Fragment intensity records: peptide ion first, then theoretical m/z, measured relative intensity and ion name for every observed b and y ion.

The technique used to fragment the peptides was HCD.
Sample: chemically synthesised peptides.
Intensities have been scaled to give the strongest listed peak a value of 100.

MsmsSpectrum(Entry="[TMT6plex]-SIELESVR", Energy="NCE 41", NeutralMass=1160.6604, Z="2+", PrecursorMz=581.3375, mz_values=np.array([175.119, 274.187, 317.202, 361.219, 430.286, 490.262, 559.329, 603.346, 672.413, 732.389, 801.456, 845.473, 888.488]), intensity_values=np.array([94, 11, 33, 45, 25, 6, 100, 32, 48, 13, 54, 12, 31]), ann=["y1+", "y2+", "b1+", "y3+", "b2+", "y4+", "b3+", "y5+", "b4+", "y6+", "b5+", "y7+", "b6+"])

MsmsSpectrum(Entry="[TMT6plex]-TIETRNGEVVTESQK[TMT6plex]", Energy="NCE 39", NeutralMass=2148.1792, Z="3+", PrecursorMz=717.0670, mz_values=np.array([331.218, 376.276, 415.750, 444.302, 472.772, 501.283, 504.334, 565.804, 573.345, 591.366, 615.338, 664.872, 674.392, 715.396, 720.409, 779.917, 788.928, 821.457, 853.450, 887.463, 909.992, 920.525, 1019.593, 1130.600]), intensity_values=np.array([50, 100, 21, 21, 4, 4, 25, 71, 58, 62, 25, 21, 17, 12, 29, 25, 42, 54, 8, 12, 8, 25, 8, 8]), ann=["b1+", "y1+", "b5++", "b2+", "b6++", "b7++", "y2+", "b8++", "b3+", "y3+", "b9++", "b10++", "b4+", "b11++", "y4+", "b12++", "y12++", "y5+", "y13++", "b14++", "y14++", "y6+", "y7+", "b8+"])

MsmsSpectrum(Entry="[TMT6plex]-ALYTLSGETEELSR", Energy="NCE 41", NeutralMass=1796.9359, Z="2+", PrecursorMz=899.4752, mz_values=np.array([175.119, 262.151, 301.207, 375.235, 414.291, 504.278, 577.355, 633.320, 678.402, 734.368, 791.486, 863.411, 878.518, 920.432, 935.540, 1007.464, 1064.583, 1120.548, 1165.630, 1221.596, 1294.673, 1384.659, 1423.715, 1497.743]), intensity_values=np.array([46, 10, 100, 21, 55, 20, 35, 4, 34, 14, 13, 2, 9, 7, 6, 9, 6, 7, 2, 7, 2, 6, 2, 3]), ann=["y1+", "y2+", "b1+", "y3+", "b2+", "y4+", "b3+", "y5+", "b4+", "y6+", "b5+", "y7+", "b6+", "y8+", "b7+", "y9+", "b8+", "y10+", "b9+", "y11+", "b10+", "y12+", "b11+", "y13+"])

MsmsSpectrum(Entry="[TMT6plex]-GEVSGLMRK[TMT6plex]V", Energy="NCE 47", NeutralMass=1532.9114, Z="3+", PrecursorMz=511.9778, mz_values=np.array([118.086, 287.192, 316.226, 381.747, 416.234, 438.289, 466.799, 475.344, 510.315, 515.303, 530.295, 559.849, 602.335, 624.371, 659.356, 762.486, 772.440, 903.481, 932.591, 1019.623, 1059.582]), intensity_values=np.array([1, 20, 2, 3, 100, 1, 2, 43, 8, 32, 6, 5, 35, 3, 80, 2, 22, 8, 2, 5, 4]), ann=["y1+", "b1+", "y3++", "y4++", "b2+", "y5++", "y6++", "y2+", "y7++", "b3+", "b8++", "y8++", "b4+", "y9++", "b5+", "y4+", "b6+", "b7+", "y6+", "y7+", "b8+"])

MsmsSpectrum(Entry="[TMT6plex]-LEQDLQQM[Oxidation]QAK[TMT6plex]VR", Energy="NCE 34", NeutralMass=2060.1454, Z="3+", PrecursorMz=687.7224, mz_values=np.array([175.119, 274.187, 343.254, 351.745, 415.774, 472.297, 600.355, 631.445, 673.892, 702.482, 715.382, 795.435, 828.466, 830.541, 859.956, 894.490, 944.024, 956.525, 1084.584]), intensity_values=np.array([39, 7, 29, 7, 11, 29, 14, 4, 29, 7, 100, 4, 36, 7, 7, 4, 11, 18, 7]), ann=["y1+", "y2+", "b1+", "y4++", "y5++", "b2+", "b3+", "y3+", "y9++", "y4+", "b4+", "y11++", "b5+", "y5+", "y12++", "b11++", "b12++", "b6+", "b7+"])

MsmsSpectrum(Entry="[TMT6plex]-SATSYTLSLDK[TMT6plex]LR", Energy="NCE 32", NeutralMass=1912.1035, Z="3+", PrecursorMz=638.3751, mz_values=np.array([175.119, 288.203, 317.202, 323.234, 380.748, 388.239, 437.290, 480.806, 489.287, 537.348, 576.319, 587.871, 645.461, 669.403, 712.919, 739.382, 760.488, 763.443, 798.962, 813.461, 840.430, 870.003, 873.572, 953.514, 960.604, 1040.546, 1073.688, 1174.736, 1268.657, 1337.799, 1424.831]), intensity_values=np.array([34, 4, 9, 100, 7, 6, 6, 5, 6, 8, 18, 7, 8, 5, 7, 18, 9, 11, 17, 21, 27, 40, 6, 7, 15, 6, 6, 4, 22, 1, 2]), ann=["y1+", "y2+", "b1+", "y3++", "y4++", "b2+", "y5++", "y6++", "b3+", "y7++", "b4+", "y8++", "y3+", "y9++", "y10++", "b5+", "y4+", "y11++", "y12++", "b11++", "b6+", "b12++", "y5+", "b7+", "y6+", "b8+", "y7+", "y8+", "b10+", "y9+", "y10+"])

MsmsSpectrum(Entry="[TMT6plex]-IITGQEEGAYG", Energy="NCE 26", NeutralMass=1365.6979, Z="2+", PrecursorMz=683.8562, mz_values=np.array([239.103, 310.140, 343.254, 456.338, 496.204, 557.386, 614.407, 742.466, 871.509, 1000.551, 1057.573, 1128.610]), intensity_values=np.array([35, 1, 3, 12, 1, 12, 5, 34, 21, 16, 22, 100]), ann=["y2+", "y3+", "b1+", "b2+", "y5+", "b3+", "b4+", "b5+", "b6+", "b7+", "b8+", "b9+"])

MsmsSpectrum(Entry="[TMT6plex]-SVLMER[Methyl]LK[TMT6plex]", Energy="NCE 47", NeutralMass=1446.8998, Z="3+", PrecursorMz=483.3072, mz_values=np.array([317.202, 330.242, 376.276, 394.763, 416.271, 460.283, 480.281, 489.360, 516.826, 529.355, 566.360, 660.395, 789.438, 919.560]), intensity_values=np.array([65, 7, 73, 2, 100, 3, 3, 51, 4, 86, 1, 22, 10, 1]), ann=["b1+", "y3++", "y1+", "y4++", "b2+", "y5++", "b6++", "y2+", "y6++", "b3+", "y7++", "b4+", "b5+", "y5+"])

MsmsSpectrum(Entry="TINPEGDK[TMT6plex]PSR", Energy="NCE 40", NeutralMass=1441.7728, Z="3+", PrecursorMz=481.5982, mz_values=np.array([175.119, 215.139, 329.182, 358.734, 359.204, 416.248, 444.759, 509.280, 557.806, 614.828, 716.462, 888.510, 1017.553]), intensity_values=np.array([24, 23, 5, 100, 9, 3, 42, 26, 99, 55, 5, 6, 2]), ann=["y1+", "b2+", "b3+", "y4++", "y3+", "y5++", "y6++", "y7++", "y8++", "y9++", "y4+", "y6+", "y7+"])

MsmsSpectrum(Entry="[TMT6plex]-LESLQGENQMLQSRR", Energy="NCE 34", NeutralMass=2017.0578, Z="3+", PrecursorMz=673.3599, mz_values=np.array([175.119, 343.254, 418.252, 472.297, 516.772, 546.311, 559.329, 609.804, 672.413, 773.891, 800.472, 838.413, 857.493, 922.480, 986.536, 1228.637]), intensity_values=np.array([100, 23, 9, 41, 80, 14, 55, 9, 77, 59, 48, 34, 32, 64, 39, 9]), ann=["y1+", "b1+", "y3+", "b2+", "y8++", "y4+", "b3+", "y10++", "b4+", "y13++", "b5+", "y14++", "b6+", "b14++", "b7+", "b9+"])

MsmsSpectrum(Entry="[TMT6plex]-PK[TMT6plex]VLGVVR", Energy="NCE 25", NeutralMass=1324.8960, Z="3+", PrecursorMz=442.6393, mz_values=np.array([175.119, 342.744, 392.278, 430.277, 448.820, 477.331, 500.347, 526.865, 543.361, 576.399, 642.430]), intensity_values=np.array([83, 14, 24, 16, 26, 35, 6, 99, 15, 100, 7]), ann=["y1+", "b2++", "b3++", "y4+", "b4++", "b5++", "y7++", "b6++", "y5+", "b7++", "y6+"])

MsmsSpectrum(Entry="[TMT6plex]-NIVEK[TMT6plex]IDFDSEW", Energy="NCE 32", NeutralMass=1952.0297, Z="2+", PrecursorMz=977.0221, mz_values=np.array([205.097, 344.213, 457.297, 556.366, 578.379, 635.892, 685.408, 709.426, 766.940, 810.456, 874.977, 1042.666, 1155.750, 1268.636, 1270.777, 1397.679, 1496.747, 1609.831]), intensity_values=np.array([2, 15, 15, 9, 14, 100, 8, 10, 97, 17, 52, 2, 2, 3, 3, 3, 2, 1]), ann=["y1+", "b1+", "b2+", "b3+", "b6++", "b7++", "b4+", "b8++", "b9++", "b10++", "b11++", "b5+", "b6+", "y8+", "b7+", "y9+", "y10+", "y11+"])

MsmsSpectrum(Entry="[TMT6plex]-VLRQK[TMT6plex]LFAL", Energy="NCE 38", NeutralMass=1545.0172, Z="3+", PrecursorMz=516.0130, mz_values=np.array([132.102, 203.139, 299.716, 329.239, 350.207, 363.745, 442.323, 542.374, 552.858, 598.424, 598.916, 609.400, 672.450, 707.969, 726.482, 820.549, 948.608, 1217.793]), intensity_values=np.array([94, 100, 94, 87, 12, 19, 62, 12, 19, 44, 25, 75, 44, 12, 19, 25, 19, 6]), ann=["y1+", "y2+", "b3++", "b1+", "y3+", "b4++", "b2+", "b5++", "y7++", "b3+", "b6++", "y8++", "b7++", "b8++", "b4+", "y5+", "y6+", "y8+"])